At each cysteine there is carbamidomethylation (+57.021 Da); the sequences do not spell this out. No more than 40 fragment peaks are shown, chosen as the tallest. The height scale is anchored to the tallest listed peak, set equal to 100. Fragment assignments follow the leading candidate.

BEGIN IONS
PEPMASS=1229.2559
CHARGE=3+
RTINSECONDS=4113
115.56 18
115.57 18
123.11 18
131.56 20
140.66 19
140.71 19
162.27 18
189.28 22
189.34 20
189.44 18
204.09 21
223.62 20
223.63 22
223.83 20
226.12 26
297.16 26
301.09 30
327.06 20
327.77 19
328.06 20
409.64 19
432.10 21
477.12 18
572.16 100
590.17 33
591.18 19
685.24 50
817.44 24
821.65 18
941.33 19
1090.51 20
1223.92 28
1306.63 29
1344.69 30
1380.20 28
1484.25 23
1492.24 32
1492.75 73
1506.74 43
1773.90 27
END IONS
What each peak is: 297.16 int. PQA, 432.10 b3, 572.16 b5-H2O, 590.17 b5, 685.24 b6-H2O, 817.44 y7, 1090.51 b21++, 1306.63 y11, 1492.24 y28++, 1492.75 y28++ iso1, 1506.74 y13, 1773.90 y16
Possible sequences:
* (pyro)-QCCGTLPQAPSGKDAEKTPAVSISCLELSNNLEK, 60%
* anything else, 40%
Neutral mass: 3684.746 Da

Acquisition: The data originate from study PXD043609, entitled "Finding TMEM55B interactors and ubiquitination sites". The specimen is from Homo sapiens. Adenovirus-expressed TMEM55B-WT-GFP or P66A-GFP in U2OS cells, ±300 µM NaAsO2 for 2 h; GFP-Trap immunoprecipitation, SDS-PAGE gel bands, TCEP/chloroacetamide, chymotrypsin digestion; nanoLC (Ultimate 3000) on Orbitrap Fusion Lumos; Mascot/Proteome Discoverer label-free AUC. Experimental condition: strain: U2OS; material: cells; genotype: overexpression of TMEM55B-GFP; extract: GFP immunoprecipitation, gel bands. Measured on Orbitrap Fusion Lumos (HCD).